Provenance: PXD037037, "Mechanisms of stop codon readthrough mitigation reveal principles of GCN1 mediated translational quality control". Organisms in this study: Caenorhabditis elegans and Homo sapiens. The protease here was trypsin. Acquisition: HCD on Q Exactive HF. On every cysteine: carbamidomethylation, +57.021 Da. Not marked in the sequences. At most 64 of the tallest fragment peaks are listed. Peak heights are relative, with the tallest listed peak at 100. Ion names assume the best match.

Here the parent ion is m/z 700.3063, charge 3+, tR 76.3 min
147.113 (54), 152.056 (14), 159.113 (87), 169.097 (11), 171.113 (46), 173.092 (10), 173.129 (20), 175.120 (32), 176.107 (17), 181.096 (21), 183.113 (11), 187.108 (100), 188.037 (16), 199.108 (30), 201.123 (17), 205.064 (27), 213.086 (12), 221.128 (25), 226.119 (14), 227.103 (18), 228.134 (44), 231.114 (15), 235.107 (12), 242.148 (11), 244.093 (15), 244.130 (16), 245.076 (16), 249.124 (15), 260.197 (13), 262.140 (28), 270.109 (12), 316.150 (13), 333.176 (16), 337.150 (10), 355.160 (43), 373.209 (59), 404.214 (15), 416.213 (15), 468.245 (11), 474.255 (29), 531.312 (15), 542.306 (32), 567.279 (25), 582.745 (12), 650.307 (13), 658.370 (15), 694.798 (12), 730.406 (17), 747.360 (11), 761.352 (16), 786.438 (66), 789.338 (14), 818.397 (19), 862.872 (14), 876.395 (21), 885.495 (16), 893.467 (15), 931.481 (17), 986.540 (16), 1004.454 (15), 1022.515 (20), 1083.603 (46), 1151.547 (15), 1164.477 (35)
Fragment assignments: y1 +K = 147.113, y2 +D = 262.140, y3 +A = 333.176, y4 +A = 404.214, y5 +Y = 567.279, y7 +GH = 761.352, y9 +QD = 1004.454, y10 +C = 1164.477, y10++ = 582.745, y14++ = 789.338, y15++ +F = 862.872, b2 +AV = 171.113, b3 +G = 228.134, y2-H2O = 244.130, y3-NH3 = 316.150, y12-NH3++ = 694.798
Putative peptide: AVGM[Oxidation]FGDQLCQDGHYAADK
Posterior probability: 99%
Mods: oxidation on M4; Chemical formula: C88H131N25O31S2; Precursor mass error: +4.1 ppm; Explained intensity: 25%; Bond coverage: 12 of 18; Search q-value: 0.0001; Observed mass: 2097.897 Da